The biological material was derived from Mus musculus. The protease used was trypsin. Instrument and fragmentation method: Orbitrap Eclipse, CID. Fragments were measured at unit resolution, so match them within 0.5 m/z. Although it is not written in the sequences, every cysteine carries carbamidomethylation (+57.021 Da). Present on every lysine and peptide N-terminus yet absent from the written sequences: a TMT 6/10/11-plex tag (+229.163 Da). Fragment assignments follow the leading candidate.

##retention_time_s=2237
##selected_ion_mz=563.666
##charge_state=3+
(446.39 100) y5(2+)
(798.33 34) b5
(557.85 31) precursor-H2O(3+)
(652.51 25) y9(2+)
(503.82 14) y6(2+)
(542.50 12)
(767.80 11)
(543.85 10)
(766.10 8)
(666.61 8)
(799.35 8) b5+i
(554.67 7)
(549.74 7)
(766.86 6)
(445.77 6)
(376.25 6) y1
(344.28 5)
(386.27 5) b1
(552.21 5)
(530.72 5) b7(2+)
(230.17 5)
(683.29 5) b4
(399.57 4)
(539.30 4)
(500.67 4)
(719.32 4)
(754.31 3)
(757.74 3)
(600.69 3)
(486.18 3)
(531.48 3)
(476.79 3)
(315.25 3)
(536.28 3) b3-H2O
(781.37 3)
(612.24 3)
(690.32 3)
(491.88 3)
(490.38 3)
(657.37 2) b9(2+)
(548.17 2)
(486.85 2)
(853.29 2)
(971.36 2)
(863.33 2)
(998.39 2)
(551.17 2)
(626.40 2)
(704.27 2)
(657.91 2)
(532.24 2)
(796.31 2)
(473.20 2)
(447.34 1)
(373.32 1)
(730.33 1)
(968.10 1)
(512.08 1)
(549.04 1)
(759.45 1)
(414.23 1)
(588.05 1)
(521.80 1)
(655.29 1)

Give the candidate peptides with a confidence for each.
RPAEDYVPRK
Certainty: high, 99%

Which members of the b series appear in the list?
b1, b4, b5, b7 and b9.

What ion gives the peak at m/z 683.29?
That's b4 at m/z 683.29, in other words the first 4 residues (RPAE), charge 1+.